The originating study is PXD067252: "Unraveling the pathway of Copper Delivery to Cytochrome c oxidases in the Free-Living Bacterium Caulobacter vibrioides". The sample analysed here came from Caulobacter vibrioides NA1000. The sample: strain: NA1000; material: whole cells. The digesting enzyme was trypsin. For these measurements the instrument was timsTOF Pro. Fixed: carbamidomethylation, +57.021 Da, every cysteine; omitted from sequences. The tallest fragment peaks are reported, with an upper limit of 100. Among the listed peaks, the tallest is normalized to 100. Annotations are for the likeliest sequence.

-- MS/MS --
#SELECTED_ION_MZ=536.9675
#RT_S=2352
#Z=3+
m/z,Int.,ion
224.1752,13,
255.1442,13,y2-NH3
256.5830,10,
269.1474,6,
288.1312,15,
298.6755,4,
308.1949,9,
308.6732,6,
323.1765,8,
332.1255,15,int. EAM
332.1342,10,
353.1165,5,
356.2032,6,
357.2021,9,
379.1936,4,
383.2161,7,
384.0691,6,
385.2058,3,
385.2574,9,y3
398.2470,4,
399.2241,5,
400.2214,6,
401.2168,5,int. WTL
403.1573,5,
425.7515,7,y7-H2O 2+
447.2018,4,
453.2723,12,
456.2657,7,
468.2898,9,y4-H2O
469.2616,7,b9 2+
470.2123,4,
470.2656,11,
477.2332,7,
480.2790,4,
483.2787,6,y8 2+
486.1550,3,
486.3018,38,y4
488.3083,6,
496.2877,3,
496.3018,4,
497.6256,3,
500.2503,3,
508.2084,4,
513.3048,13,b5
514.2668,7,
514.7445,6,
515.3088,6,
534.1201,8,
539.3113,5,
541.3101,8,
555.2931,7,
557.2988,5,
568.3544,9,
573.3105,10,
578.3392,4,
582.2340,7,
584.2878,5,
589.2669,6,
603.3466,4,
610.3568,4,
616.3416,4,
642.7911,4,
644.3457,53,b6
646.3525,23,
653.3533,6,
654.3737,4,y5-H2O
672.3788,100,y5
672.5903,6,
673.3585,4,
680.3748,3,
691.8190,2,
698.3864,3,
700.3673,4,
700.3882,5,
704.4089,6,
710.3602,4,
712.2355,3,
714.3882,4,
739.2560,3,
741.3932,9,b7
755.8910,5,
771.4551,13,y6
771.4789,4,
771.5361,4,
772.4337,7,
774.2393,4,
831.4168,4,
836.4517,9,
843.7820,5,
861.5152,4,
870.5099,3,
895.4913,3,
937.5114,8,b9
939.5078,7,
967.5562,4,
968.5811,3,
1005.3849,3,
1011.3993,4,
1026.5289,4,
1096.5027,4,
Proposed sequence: AKLEAMPPVWTLPR
Match confidence: very high, 99%
Elemental formula: C75H121N19O18S
Calculated mass: 1607.8858 Da
Precursor error: -3.2 ppm
Share of listed intensity explained: 39%
Backbone bonds with an ion: 7 of 13
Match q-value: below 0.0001
Order not fixed by the main ion series: A1-A5, L12-R14